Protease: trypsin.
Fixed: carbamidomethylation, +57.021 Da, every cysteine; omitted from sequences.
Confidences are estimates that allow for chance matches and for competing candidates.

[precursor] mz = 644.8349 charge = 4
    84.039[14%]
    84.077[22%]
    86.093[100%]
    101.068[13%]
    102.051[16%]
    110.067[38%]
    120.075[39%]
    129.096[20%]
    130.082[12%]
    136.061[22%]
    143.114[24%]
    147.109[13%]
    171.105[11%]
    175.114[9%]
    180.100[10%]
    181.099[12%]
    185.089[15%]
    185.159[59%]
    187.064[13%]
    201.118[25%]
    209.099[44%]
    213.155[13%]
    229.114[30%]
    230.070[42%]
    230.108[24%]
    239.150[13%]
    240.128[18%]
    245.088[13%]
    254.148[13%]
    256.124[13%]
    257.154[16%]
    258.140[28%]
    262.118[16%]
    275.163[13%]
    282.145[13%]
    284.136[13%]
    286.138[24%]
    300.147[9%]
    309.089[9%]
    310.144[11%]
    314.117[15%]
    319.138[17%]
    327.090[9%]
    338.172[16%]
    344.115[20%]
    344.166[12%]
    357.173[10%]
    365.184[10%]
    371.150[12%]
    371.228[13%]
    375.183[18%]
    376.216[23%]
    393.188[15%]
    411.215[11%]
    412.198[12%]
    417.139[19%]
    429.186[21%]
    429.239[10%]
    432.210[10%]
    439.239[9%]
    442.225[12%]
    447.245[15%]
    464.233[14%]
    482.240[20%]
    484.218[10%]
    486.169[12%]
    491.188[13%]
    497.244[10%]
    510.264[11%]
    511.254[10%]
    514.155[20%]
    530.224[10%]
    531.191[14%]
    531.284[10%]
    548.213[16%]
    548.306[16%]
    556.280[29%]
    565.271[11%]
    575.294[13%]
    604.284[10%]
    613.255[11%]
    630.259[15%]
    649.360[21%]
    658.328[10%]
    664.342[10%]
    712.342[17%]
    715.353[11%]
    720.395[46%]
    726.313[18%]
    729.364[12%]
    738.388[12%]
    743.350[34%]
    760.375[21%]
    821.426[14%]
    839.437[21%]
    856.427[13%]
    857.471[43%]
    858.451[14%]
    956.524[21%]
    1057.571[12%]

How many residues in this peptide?
The peptide has 24 residues.

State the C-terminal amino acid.
The residue is lysine (K).

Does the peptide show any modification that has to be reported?
Yes; oxidation on M13.

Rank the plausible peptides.
  VINDNFGIVEGLM[Oxidation]TTVHATTATQK 99%

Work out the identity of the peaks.
101.068 imm(Q), 130.082 y1-NH3+, 147.109 y1+, 180.100 y3-NH3++, 185.159 a2+, 213.155 b2+, 258.140 y2-NH3+, 275.163 y2+, 286.138 internal VEG, 319.138 internal NFG, 376.216 y3+, 429.239 y8++, 439.239 internal TTVH, 442.225 b4+, 447.245 y4+, 491.188 internal NDNF, 531.284 y5-NH3+, 548.306 y5+, 556.280 b5+, 649.360 y6+, 712.342 y20+++, 720.395 y7+, 729.364 y14-H2O++, 738.388 y14++, 743.350 b7-NH3+, 760.375 b7+, 839.437 y8-H2O+, 856.427 b8-NH3+, 857.471 y8+, 956.524 y9+, 1057.571 y10+

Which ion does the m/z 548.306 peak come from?
m/z 548.306 represents y5+, namely the last 5 residues (TATQK), charge 1+.

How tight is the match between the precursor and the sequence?
The mass error is +5.9 ppm, as the calculated m/z is 644.8311.

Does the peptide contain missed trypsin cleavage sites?
No missed sites.